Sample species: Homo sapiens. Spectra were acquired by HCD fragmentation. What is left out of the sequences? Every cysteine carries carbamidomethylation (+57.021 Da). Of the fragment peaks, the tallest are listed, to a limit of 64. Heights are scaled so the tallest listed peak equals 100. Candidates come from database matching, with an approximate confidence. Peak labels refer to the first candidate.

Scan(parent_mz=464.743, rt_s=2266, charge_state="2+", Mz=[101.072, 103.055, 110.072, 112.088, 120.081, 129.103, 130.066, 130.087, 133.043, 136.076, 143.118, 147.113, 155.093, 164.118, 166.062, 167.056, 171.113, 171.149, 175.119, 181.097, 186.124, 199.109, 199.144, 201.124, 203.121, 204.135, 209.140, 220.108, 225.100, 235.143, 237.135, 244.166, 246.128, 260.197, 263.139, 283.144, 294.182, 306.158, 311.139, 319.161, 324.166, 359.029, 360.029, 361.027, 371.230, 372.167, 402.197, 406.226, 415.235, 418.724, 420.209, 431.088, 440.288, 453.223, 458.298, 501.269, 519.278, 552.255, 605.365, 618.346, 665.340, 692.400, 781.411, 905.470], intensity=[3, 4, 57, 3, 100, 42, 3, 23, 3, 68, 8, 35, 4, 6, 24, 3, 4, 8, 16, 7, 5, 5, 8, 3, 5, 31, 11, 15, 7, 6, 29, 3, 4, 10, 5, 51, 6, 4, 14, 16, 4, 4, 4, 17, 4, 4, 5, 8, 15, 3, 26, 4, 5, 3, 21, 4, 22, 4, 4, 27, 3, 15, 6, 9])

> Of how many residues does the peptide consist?
Length: 8 residues.

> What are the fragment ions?
- 147.113: y1
- 204.135: y2
- 319.161: y3
- 420.209: y4
- 519.278: y5
- 618.346: y6
- 781.411: y7
- 311.139: b2
- 129.103: y1-H2O
- 130.087: y1-NH3
- 186.124: y2-H2O
- 402.197: y4-H2O
- 501.269: y5-H2O
- 283.144: a2
- 171.149: internal-VV-CO
- 199.144: internal-VV
- 201.124: internal-VT
- 235.143: internal-YV-CO
- 263.139: internal-YV
- 120.081: immonium F
- 136.076: immonium Y

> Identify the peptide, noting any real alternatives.
FYVVTDGK (99%)

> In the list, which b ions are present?
b2.

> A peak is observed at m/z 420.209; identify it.
m/z 420.209 is labelled y4, which refers to the last 4 residues (TDGK), charge 1+.

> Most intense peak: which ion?
The peak at m/z 120.081 comes from immonium F, that is, the immonium ion of phenylalanine.